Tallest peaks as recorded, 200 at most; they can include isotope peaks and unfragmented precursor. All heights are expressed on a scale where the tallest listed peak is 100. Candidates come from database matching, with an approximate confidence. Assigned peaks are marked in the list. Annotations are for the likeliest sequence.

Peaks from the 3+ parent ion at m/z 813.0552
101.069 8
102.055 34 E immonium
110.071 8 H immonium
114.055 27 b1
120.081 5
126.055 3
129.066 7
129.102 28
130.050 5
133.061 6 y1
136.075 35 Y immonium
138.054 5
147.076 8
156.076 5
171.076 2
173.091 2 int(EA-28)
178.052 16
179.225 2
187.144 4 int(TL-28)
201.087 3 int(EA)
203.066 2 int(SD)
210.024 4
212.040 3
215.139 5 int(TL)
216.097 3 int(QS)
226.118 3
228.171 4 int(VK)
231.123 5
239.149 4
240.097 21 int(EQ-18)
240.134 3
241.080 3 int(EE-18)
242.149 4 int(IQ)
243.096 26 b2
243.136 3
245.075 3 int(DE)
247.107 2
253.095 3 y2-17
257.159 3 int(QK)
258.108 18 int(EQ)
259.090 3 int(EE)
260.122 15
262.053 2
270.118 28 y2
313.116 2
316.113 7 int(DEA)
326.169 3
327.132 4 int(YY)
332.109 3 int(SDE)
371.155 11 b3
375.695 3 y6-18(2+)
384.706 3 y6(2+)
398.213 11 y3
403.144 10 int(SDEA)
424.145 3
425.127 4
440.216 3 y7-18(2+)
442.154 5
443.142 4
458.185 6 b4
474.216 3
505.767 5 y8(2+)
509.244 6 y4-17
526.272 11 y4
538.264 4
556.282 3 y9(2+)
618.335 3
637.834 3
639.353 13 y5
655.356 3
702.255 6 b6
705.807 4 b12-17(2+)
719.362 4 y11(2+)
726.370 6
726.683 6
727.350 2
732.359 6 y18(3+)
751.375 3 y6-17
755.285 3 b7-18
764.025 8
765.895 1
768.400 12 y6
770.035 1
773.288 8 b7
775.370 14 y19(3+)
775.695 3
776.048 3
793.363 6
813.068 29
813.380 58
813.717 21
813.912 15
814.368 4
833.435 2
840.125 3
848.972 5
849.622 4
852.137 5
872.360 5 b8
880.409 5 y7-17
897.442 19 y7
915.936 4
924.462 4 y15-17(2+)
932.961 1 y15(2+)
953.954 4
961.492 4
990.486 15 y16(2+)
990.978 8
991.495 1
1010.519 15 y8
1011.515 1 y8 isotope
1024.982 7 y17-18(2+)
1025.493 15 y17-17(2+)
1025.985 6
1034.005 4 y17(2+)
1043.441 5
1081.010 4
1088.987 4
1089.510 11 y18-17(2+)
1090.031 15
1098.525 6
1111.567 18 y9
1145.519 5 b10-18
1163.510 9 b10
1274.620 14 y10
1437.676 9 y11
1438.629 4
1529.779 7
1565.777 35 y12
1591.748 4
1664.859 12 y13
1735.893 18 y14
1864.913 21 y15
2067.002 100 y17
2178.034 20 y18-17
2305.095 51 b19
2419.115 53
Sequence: [Acetyl]-AEQSDEAVKYYTLEEIQKHN - 99%
Chemical formula: C106H161N27O39
Precursor mass error: -0.3 ppm
Share of listed intensity explained: 63%
Backbone bonds with an ion: 19 of 19
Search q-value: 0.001
Protein match: Cytochrome b5 (CYB5A, P00167)
Location: 2-21

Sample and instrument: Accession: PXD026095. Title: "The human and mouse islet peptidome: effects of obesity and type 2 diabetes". Species listed for the study: Homo sapiens and Mus musculus. Proteolytic digestion was not part of the sample preparation. The measurements were made on Q Exactive.